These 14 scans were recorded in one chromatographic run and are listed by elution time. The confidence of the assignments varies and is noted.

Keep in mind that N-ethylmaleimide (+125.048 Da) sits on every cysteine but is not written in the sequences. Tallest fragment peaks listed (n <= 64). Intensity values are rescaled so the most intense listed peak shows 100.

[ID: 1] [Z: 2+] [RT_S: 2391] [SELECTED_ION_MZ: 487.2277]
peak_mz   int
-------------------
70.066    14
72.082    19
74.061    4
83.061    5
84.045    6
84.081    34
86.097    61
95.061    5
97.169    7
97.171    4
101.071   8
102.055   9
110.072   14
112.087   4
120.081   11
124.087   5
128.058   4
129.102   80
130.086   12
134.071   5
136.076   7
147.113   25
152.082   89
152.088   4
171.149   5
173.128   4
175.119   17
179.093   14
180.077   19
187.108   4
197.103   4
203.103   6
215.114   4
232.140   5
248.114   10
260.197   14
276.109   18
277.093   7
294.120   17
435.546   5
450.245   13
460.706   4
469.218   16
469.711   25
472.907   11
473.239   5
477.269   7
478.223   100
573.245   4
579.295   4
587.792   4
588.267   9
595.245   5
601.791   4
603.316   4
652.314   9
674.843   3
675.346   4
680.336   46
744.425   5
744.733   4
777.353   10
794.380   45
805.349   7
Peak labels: 175.119 -> y1 +R, 232.140 -> y2 +G, 450.245 -> y4 +AF, 579.295 -> y5 +E, 680.336 -> y6 +T, 794.380 -> y7 +N, 180.077 -> b1 +(+42.01)-H, 294.120 -> b2 +N, 595.245 -> b5 +TEA, 215.114 -> y2-17, 777.353 -> y7-17, 276.109 -> b2-18, 277.093 -> b2-17, 152.082 -> a1, 478.223 -> parent-18^2+, 74.061 -> imm T, 84.045 -> imm E-18, 102.055 -> imm E, 110.072 -> imm H, 112.087 -> imm R-17, 120.081 -> imm F
Plausible peptides:
* (+42.01)-HNTEAFGR (fairly confident, 85%)
* something unlisted (doubtful, 15%)
Molecular formula: C41H60N14O14
Bond coverage: 7 of 7
Organism: Drosophila melanogaster

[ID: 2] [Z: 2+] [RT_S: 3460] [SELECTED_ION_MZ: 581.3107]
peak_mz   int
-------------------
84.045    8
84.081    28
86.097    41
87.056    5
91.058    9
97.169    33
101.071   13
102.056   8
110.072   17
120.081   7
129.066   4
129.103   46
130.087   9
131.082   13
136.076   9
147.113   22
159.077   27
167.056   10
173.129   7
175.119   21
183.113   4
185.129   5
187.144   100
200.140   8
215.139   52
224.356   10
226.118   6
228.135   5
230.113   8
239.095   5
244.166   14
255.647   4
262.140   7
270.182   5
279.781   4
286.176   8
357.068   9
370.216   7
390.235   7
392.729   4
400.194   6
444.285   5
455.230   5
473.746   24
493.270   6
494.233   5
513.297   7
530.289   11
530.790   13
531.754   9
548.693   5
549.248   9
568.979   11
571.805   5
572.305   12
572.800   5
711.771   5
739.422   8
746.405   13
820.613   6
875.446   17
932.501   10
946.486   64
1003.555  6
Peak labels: 147.113 -> y1 +K, 262.140 -> y2 +D, 390.235 -> y3 +K, 746.405 -> y6 +NLE, 875.446 -> y7 +E, 946.486 -> y8 +A, 473.746 -> y8^2+, 530.289 -> y9^2+ +L, 215.139 -> b2 +TL, 286.176 -> b3 +A, 129.103 -> y1-18, 130.087 -> y1-17, 187.144 -> a2, 571.805 -> parent-18^2+, 185.129 -> int(LA), 200.140 -> int(NL-28), 228.135 -> int(NL), 84.045 -> imm E-18, 84.081 -> imm K-17, 86.097 -> imm L/I, 87.056 -> imm N, 102.056 -> imm E, 530.790 -> y9^2+ M+1, 572.305 -> parent-18^2+ M+1
Plausible peptides:
* TLAENLEKDK picked at isotope +1 (confident, 99%)
Molecular formula: C49H85N13O19
Bond coverage: 7 of 9
Organism: Drosophila melanogaster

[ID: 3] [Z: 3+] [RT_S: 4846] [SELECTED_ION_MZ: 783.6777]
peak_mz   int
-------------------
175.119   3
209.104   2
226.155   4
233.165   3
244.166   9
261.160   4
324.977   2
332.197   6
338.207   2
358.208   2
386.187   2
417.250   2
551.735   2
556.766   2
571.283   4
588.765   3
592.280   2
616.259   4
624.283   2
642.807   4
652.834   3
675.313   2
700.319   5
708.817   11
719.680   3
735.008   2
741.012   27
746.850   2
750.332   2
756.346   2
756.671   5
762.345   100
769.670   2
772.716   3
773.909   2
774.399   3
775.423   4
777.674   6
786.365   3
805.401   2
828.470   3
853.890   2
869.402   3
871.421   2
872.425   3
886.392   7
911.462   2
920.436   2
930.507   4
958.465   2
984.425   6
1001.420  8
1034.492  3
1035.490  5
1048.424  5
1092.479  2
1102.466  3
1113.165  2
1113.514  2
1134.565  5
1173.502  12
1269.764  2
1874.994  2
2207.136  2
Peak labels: 175.119 -> y1 +R, 616.259 -> y4 +MM(+31.99)F, 786.365 -> y6 +AV, 1048.424 -> y8 +DM(+15.99), 588.765 -> y9^2+ +K, 624.283 -> y10^2+ +A, 571.283 -> b5, 386.187 -> b7^2+ +EA, 886.392 -> b8 +D, 1001.420 -> b9 +D, 1102.466 -> b10 +T, 551.735 -> b10^2+, 1173.502 -> b11 +A, 708.817 -> b13^2+ +KD, 869.402 -> y7-64, 984.425 -> y8-64, 556.766 -> y9-64^2+, 762.345 -> parent-64^3+, 777.674 -> parent-18^3+
Plausible peptides:
* RVEADEADDTAKDM(+15.99)AVMM(+31.99)FR (tentative, 45%)
* RVEADEADDTAKDM(+15.99)AVM(+31.99)MFR (tentative, 45%)
Organism: Drosophila melanogaster

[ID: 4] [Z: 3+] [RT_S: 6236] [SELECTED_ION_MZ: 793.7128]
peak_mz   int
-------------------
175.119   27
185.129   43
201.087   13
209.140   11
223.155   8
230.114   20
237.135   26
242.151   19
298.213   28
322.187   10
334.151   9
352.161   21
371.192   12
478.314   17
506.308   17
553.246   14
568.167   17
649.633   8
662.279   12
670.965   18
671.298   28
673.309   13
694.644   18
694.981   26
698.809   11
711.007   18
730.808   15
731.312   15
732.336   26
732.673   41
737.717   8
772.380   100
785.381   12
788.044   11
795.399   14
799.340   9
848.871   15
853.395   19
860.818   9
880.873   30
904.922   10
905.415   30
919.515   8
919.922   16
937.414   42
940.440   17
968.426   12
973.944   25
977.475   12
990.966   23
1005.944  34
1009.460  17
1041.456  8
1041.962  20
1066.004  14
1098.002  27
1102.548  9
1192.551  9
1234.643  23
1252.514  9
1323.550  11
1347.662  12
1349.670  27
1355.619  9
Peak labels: 175.119 -> y1 +R, 853.395 -> y6, 968.426 -> y7 +D, 553.246 -> y8^2+ +H, 1252.514 -> y9 +M(+15.99), 1323.550 -> y10 +A, 662.279 -> y10^2+, 730.808 -> y11^2+ +H, 799.340 -> y12^2+ +H, 880.873 -> y13^2+ +Y, 937.414 -> y14^2+ +I, 1005.944 -> y15^2+ +H, 1041.456 -> y16^2+ +A, 694.644 -> y16^3+, 1098.002 -> y17^2+ +L, 732.336 -> y17^3+, 185.129 -> b2 +AI, 298.213 -> b3 +L, 506.308 -> b5 +AH, 919.515 -> b8 +IYH, 698.809 -> y11-64^2+, 848.871 -> y13-64^2+, 905.415 -> y14-64^2+, 973.944 -> y15-64^2+, 1009.460 -> y16-64^2+, 1066.004 -> y17-64^2+, 478.314 -> a5, 772.380 -> parent-64^3+, 788.044 -> parent-17^3+, 322.187 -> int(LAH), 694.981 -> y16^3+ M+1, 731.312 -> y11^2+ M+1, 732.673 -> y17^3+ M+1, 1041.962 -> y16^2+ M+1
Plausible peptides:
* AILAHIYHHAM(+15.99)HDNW(+31.99)FQAR (fairly confident, 85%)
* something unlisted (doubtful, 15%)
Molecular formula: C107H151N33O28S
Bond coverage: 13 of 18
Organism: Drosophila melanogaster

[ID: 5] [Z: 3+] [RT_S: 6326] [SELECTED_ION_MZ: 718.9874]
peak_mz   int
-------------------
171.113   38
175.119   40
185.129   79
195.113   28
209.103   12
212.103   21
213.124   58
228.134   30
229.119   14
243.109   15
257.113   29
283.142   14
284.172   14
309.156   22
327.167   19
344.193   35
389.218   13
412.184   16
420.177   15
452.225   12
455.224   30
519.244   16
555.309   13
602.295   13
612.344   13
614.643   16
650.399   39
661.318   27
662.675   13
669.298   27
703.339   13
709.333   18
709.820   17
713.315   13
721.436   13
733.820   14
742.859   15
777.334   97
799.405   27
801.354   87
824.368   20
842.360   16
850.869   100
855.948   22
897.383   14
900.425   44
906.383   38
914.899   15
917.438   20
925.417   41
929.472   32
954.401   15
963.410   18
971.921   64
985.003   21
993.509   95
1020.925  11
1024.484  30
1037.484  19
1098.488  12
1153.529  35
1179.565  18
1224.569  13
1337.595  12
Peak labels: 175.119 -> y1 +R, 452.225 -> y3 +NY, 801.354 -> y6 +GYE, 900.425 -> y7 +V, 1037.484 -> y8 +H, 519.244 -> y8^2+, 1337.595 -> y11 +AND, 669.298 -> y11^2+, 733.820 -> y12^2+ +E, 777.334 -> y13^2+ +S, 850.869 -> y14^2+ +F, 914.899 -> y15^2+ +Q, 971.921 -> y16^2+ +N, 213.124 -> b2 +(+26.02)-VS, 327.167 -> b3 +N, 455.224 -> b4 +Q, 602.295 -> b5 +F, 842.360 -> y14-17^2+, 906.383 -> y15-17^2+, 963.410 -> y16-17^2+, 195.113 -> b2-18, 309.156 -> b3-18, 185.129 -> a2, 713.315 -> parent-17^3+, 243.109 -> int(NQ)
Plausible peptides:
* (+26.02)-VSNQFSEANDHVGYENYR (leaning, 80%)
* something unlisted (doubtful, 20%)

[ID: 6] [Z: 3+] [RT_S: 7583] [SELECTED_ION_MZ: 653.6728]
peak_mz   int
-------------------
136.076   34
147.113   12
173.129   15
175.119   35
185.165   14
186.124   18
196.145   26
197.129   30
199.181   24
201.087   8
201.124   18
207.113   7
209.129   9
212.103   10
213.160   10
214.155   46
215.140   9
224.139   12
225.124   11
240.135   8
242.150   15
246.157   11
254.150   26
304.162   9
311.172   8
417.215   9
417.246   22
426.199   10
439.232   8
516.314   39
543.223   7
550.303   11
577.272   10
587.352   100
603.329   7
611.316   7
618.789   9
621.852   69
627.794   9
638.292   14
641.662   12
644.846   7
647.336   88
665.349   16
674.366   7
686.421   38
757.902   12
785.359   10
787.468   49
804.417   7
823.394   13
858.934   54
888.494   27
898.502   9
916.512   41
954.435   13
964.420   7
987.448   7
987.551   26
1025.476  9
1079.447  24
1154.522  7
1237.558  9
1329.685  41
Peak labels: 175.119 -> y1 +R, 304.162 -> y2 +E, 417.246 -> y3 +I, 209.129 -> y3^2+, 516.314 -> y4 +V, 587.352 -> y5 +A, 686.421 -> y6 +V, 787.468 -> y7 +T, 916.512 -> y8 +E, 987.551 -> y9 +A, 1329.685 -> y12 +PNM, 665.349 -> y12^2+, 757.902 -> y14^2+ +GK, 858.934 -> y16^2+ +SD, 242.150 -> b2 +QL, 898.502 -> y8-18, 224.139 -> b2-18, 225.124 -> b2-17, 311.172 -> b3-18, 426.199 -> b4-18, 611.316 -> b6-18, 823.394 -> b8-17, 954.435 -> b9-17, 1025.476 -> b10-17, 1154.522 -> b11-17, 577.272 -> b11-18^2+, 627.794 -> b12-18^2+, 214.155 -> a2, 647.336 -> parent-18^3+, 173.129 -> int(LS-28), 185.165 -> int(VI-28), 186.124 -> int(GK), 201.087 -> int(AE), 201.124 -> int(LS), 212.103 -> int(PN), 213.160 -> int(VI), 543.223 -> int(PNMAE)
Plausible peptides:
* QLSDGKPNMAETVAVIER picked at isotope +1 (confident, 99%)
Molecular formula: C82H140N24O29S
Bond coverage: 12 of 17
Organism: Drosophila melanogaster

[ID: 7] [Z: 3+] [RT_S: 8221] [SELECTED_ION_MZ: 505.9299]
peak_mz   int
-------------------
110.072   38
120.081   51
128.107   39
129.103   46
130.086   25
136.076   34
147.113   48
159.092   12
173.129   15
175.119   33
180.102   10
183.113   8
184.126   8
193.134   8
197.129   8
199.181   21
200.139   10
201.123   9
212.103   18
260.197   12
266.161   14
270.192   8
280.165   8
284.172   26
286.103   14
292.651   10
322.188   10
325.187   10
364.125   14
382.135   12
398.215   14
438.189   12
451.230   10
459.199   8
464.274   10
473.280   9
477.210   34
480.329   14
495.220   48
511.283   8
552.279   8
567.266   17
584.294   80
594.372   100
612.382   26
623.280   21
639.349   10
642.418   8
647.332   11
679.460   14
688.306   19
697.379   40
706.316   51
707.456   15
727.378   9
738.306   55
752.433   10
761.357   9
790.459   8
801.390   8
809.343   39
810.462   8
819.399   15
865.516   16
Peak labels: 147.113 -> y1 +K, 284.172 -> y2 +H, 398.215 -> y3 +N, 584.294 -> y4 +W, 292.651 -> y4^2+, 697.379 -> y5 +I, 810.462 -> y6 +L, 511.283 -> y8^2+ +PN, 382.135 -> b3 +(+42.01)-DHS, 495.220 -> b4 +L, 706.316 -> b6 +PN, 819.399 -> b7 +L, 129.103 -> y1-18, 130.086 -> y1-17, 266.161 -> y2-18, 567.266 -> y4-17, 364.125 -> b3-18, 477.210 -> b4-18, 688.306 -> b6-18, 801.390 -> b7-18, 325.187 -> int(LPN), 438.189 -> int(WNH), 110.072 -> imm H, 159.092 -> imm W
Plausible peptides:
* (+42.01)-DHSLPNLIWNHK (fairly confident, 85%)
* something unlisted (doubtful, 15%)
Molecular formula: C69H102N20O19
Bond coverage: 8 of 11

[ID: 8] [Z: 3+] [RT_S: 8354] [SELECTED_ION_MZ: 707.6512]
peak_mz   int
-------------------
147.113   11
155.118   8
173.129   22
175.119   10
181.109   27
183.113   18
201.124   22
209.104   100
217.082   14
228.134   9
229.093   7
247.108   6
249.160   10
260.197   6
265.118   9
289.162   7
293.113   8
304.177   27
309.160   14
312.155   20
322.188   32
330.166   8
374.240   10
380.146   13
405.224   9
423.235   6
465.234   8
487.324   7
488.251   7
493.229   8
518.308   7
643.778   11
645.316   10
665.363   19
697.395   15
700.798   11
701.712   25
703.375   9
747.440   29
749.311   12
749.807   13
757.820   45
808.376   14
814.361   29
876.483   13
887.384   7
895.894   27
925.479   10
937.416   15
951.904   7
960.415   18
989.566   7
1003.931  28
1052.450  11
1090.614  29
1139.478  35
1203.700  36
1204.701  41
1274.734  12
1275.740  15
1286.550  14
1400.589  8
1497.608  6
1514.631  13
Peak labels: 175.119 -> y1 +R, 289.162 -> y2 +N, 645.316 -> y4 +CK, 808.376 -> y5 +Y, 937.416 -> y6 +E, 1052.450 -> y7 +D, 1139.478 -> y8 +S, 1286.550 -> y9 +F, 643.778 -> y9^2+, 1400.589 -> y10 +N, 700.798 -> y10^2+, 1514.631 -> y11 +N, 757.820 -> y11^2+, 814.361 -> y12^2+ +I, 895.894 -> y13^2+ +Y, 960.415 -> y14^2+ +E, 1003.931 -> y15^2+ +S, 201.124 -> b2 +LS, 330.166 -> b3 +E, 493.229 -> b4 +Y, 1497.608 -> y11-17, 749.311 -> y11-17^2+, 887.384 -> y13-17^2+, 951.904 -> y14-17^2+, 183.113 -> b2-18, 312.155 -> b3-18, 173.129 -> a2, 465.234 -> a4, 217.082 -> int(SE), 228.134 -> int(IN), 229.093 -> int(NN), 265.118 -> int(EY-28), 293.113 -> int(EY), 380.146 -> int(SEY), 749.807 -> y11-17^2+ M+1
Plausible peptides:
* LSEYINNFSDEYCKNR picked at isotope +1 (confident, 99%)
Molecular formula: C92H134N24O32S
Bond coverage: 14 of 15

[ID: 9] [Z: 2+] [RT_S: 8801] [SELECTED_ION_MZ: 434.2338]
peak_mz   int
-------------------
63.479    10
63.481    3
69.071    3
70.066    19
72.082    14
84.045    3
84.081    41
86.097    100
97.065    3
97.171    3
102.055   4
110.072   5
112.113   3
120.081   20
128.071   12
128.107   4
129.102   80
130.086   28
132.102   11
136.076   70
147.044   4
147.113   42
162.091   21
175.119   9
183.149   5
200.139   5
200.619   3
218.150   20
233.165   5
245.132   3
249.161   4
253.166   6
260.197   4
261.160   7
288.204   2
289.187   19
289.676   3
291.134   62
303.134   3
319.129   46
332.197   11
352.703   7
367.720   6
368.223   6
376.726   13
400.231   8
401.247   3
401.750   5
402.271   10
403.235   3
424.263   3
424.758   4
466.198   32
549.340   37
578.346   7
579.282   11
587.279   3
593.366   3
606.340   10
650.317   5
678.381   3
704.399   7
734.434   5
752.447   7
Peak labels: 147.113 -> y1 +K, 218.150 -> y2 +A, 289.187 -> y3 +A, 402.271 -> y4 +L, 549.340 -> y5 +F, 678.381 -> y6 +E, 319.129 -> b2 +(+26.02)-YE, 466.198 -> b3 +F, 579.282 -> b4 +L, 650.317 -> b5 +A, 129.102 -> y1-18, 130.086 -> y1-17, 200.139 -> y2-18, 162.091 -> a1, 291.134 -> a2, 233.165 -> int(FL-28), 261.160 -> int(FL), 332.197 -> int(FLA), 403.235 -> int(FLAA), 84.045 -> imm E-18, 84.081 -> imm K-17, 86.097 -> imm L/I, 102.055 -> imm E, 120.081 -> imm F, 136.076 -> imm Y
Plausible peptides:
* (+26.02)-YEFLAAK (leaning, 80%)
* something unlisted (doubtful, 20%)

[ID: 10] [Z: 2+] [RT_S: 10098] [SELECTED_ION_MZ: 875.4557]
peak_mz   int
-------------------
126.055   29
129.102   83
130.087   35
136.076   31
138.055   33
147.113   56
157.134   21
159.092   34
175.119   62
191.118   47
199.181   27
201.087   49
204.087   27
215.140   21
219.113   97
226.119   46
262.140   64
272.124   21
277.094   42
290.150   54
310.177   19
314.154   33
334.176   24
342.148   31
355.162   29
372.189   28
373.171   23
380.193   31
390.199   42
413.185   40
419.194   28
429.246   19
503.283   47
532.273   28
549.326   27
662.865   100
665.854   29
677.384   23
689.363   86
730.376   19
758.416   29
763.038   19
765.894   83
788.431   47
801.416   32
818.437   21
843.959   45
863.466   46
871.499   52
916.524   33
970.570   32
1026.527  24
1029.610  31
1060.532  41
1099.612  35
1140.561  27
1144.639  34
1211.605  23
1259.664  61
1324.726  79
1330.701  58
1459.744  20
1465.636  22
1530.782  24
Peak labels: 147.113 -> y1 +K, 262.140 -> y2 +D, 390.199 -> y3 +Q, 503.283 -> y4 +L, 689.363 -> y5 +W, 788.431 -> y6 +V, 916.524 -> y7 +K, 1029.610 -> y8 +L, 1144.639 -> y9 +D, 1259.664 -> y10 +D, 1330.701 -> y11 +A, 665.854 -> y11^2+, 1459.744 -> y12 +E, 730.376 -> y12^2+, 1530.782 -> y13 +A, 765.894 -> y13^2+, 801.416 -> y14^2+ +A, 219.113 -> b2 +FA, 290.150 -> b3 +A, 419.194 -> b4 +E, 1060.532 -> b10, 129.102 -> y1-18, 130.087 -> y1-17, 372.189 -> y3-18, 373.171 -> y3-17, 191.118 -> a2, 201.087 -> int(AE), 272.124 -> int(AAE), 159.092 -> imm W
Plausible peptides:
* FAAEADDLKVWLQDK picked at isotope +1 (fairly confident, 90%)
Molecular formula: C80H121N19O25
Bond coverage: 14 of 14
Organism: Drosophila melanogaster

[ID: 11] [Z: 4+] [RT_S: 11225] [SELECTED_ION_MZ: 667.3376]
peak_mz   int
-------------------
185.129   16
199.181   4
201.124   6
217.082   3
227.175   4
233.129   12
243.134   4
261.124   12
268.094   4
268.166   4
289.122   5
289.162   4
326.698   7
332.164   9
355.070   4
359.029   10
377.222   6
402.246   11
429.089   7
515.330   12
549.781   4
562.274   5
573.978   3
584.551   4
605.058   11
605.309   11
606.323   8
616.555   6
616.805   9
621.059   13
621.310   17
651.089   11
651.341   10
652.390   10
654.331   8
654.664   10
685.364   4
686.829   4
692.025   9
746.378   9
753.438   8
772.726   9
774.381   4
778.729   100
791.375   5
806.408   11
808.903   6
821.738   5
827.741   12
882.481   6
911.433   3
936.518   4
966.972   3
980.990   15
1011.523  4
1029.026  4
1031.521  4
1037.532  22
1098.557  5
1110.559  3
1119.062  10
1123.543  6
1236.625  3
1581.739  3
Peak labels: 289.162 -> y2 +NR, 402.246 -> y3 +L, 515.330 -> y4 +L, 652.390 -> y5 +H, 326.698 -> y5^2+, 753.438 -> y6 +T, 377.222 -> y6^2+, 882.481 -> y7 +E, 1011.523 -> y8 +E, 1098.557 -> y9 +S, 549.781 -> y9^2+, 606.323 -> y10^2+ +L, 980.990 -> y16^2+, 654.331 -> y16^3+, 1037.532 -> y17^2+ +I, 692.025 -> y17^3+, 1119.062 -> y18^2+ +Y, 746.378 -> y18^3+, 778.729 -> y19^3+ +P, 827.741 -> y20^3+ +M(+15.99), 621.059 -> y20^4+, 185.129 -> b2 +AL, 332.164 -> b3 +M(+15.99), 806.408 -> b7, 1029.026 -> y17-17^2+, 1110.559 -> y18-17^2+, 268.166 -> b3-64, 1123.543 -> b19-18^2+, 651.089 -> parent-64^4+, 199.181 -> int(LL-28), 201.124 -> int(LS), 217.082 -> int(SE), 227.175 -> int(LL), 233.129 -> int(PY-28), 261.124 -> int(PY), 621.310 -> y20^4+ M+1, 651.341 -> parent-64^4+ M+1, 654.664 -> y16^3+ M+1
Plausible peptides:
* ALM(+15.99)PYITTRFEDLSEETHLLNR picked at isotope +1 (confident, 99%)
Molecular formula: C117H185N31O38S
Bond coverage: 15 of 21
Organism: Drosophila melanogaster

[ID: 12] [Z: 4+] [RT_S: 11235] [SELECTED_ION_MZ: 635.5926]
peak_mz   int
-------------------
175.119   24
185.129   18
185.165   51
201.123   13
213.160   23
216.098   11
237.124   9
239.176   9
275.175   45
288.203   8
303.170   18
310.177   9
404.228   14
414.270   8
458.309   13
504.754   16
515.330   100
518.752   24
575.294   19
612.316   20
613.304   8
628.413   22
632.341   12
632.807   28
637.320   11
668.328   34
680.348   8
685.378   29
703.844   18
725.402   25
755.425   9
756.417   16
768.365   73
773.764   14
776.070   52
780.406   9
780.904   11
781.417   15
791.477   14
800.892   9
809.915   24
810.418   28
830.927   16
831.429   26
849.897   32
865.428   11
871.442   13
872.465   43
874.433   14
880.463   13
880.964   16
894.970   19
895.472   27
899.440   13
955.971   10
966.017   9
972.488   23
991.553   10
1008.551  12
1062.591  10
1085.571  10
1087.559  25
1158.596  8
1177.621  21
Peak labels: 175.119 -> y1 +R, 288.203 -> y2 +I, 458.309 -> y4 +GI, 515.330 -> y5 +G, 628.413 -> y6 +L, 791.477 -> y7 +Y, 991.553 -> y9 +AE, 1062.591 -> y10 +A, 1177.621 -> y11 +D, 776.070 -> y22^3+, 213.160 -> b2 +IV, 809.915 -> b16^2+, 955.971 -> b18^2+ +EY, 185.165 -> a2, 810.418 -> b16^2+ M+1
Plausible peptides:
* IVPGFGREPSAHLDAAEYLGGIIR picked at isotope +1 (fairly confident, 90%)
Molecular formula: C115H180N32O33
Bond coverage: 11 of 23
Organism: Drosophila melanogaster

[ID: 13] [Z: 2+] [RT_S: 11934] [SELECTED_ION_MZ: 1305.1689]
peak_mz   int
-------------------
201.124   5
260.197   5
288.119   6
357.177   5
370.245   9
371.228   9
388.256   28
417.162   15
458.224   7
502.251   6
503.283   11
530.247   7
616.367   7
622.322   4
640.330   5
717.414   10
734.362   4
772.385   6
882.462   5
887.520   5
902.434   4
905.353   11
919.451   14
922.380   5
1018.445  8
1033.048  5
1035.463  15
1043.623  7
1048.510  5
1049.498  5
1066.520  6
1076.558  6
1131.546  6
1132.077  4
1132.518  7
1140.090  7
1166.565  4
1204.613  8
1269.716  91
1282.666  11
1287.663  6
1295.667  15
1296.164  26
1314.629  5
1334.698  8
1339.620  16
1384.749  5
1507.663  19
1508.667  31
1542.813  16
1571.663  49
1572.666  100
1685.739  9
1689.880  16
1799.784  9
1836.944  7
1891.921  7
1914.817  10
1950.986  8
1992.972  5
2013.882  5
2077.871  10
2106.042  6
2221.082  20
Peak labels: 260.197 -> y2 +IK, 388.256 -> y3 +Q, 503.283 -> y4 +D, 616.367 -> y5 +L, 717.414 -> y6 +T, 887.520 -> y8 +GL, 1043.623 -> y9 +R, 1269.716 -> y11 +PE, 1384.749 -> y12 +D, 1542.813 -> y14 +GT, 1689.880 -> y15 +F, 1836.944 -> y16 +F, 1950.986 -> y17 +N, 1140.090 -> y20^2+ +QSL, 1204.613 -> y21^2+ +E, 201.124 -> b2 +TV, 458.224 -> b4 +EQ, 772.385 -> b7 +SLN, 919.451 -> b8 +F, 1066.520 -> b9 +F, 1339.620 -> b12 +GTD, 1891.921 -> b17, 1992.972 -> b18 +T, 2106.042 -> b19 +L, 2221.082 -> b20 +D, 370.245 -> y3-18, 371.228 -> y3-17, 640.330 -> b6-18, 902.434 -> b8-17, 1048.510 -> b9-18, 1049.498 -> b9-17, 1166.565 -> b21-17^2+, 1295.667 -> parent-18^2+, 1296.164 -> parent-17^2+, 357.177 -> int(VEQ)
Plausible peptides:
* TVEQSLNFFGTDPERGLTLDQIK picked at isotope +1 (confident, 99%)
Molecular formula: C115H182N30O39
Bond coverage: 16 of 22
Organism: Drosophila melanogaster

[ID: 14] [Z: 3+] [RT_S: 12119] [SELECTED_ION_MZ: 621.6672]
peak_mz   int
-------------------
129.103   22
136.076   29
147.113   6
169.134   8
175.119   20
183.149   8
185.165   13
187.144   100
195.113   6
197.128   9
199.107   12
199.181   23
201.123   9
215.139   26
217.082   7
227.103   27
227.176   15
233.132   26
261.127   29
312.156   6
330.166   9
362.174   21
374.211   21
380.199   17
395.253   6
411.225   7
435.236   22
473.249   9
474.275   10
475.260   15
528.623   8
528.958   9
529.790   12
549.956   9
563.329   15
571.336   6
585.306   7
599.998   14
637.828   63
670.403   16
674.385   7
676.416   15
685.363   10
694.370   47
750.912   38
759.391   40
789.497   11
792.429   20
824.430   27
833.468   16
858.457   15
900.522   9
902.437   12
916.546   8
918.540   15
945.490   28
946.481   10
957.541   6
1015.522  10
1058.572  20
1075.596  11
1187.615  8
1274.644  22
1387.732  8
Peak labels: 175.119 -> y1 +R, 759.391 -> y6, 380.199 -> y6^2+, 858.457 -> y7 +V, 945.490 -> y8 +S, 473.249 -> y8^2+, 1058.572 -> y9 +L, 529.790 -> y9^2+, 1187.615 -> y10 +E, 1274.644 -> y11 +S, 637.828 -> y11^2+, 750.912 -> y13^2+ +LL, 824.430 -> y14^2+ +M(+15.99), 549.956 -> y14^3+, 215.139 -> b2 +TL, 362.174 -> b3 +M(+15.99), 475.260 -> b4 +L, 1387.732 -> b12, 694.370 -> b12^2+, 585.306 -> y10-18^2+, 792.429 -> y14-64^2+, 197.128 -> b2-18, 685.363 -> b12-18^2+, 187.144 -> a2, 599.998 -> parent-64^3+, 199.181 -> int(LL-28), 201.123 -> int(LS), 217.082 -> int(SE), 227.176 -> int(LL), 233.132 -> int(LM(+15.99)-28), 261.127 -> int(LM(+15.99)), 312.156 -> int(LSE-18), 330.166 -> int(LSE), 374.211 -> int(LM(+15.99)L)
Plausible peptides:
* TLM(+15.99)LLSELSVHFNSVR picked at isotope +1 (confident, 99%)
Molecular formula: C82H136N22O25S
Bond coverage: 11 of 15
Organism: Drosophila melanogaster

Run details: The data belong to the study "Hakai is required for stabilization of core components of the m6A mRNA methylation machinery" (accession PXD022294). Species: Drosophila melanogaster. Sample conditions: strain: S2R+; material: cells; genotype: control knockdown (lacZ dsRNA). The digesting enzyme was trypsin. Measured on Q Exactive Plus (HCD).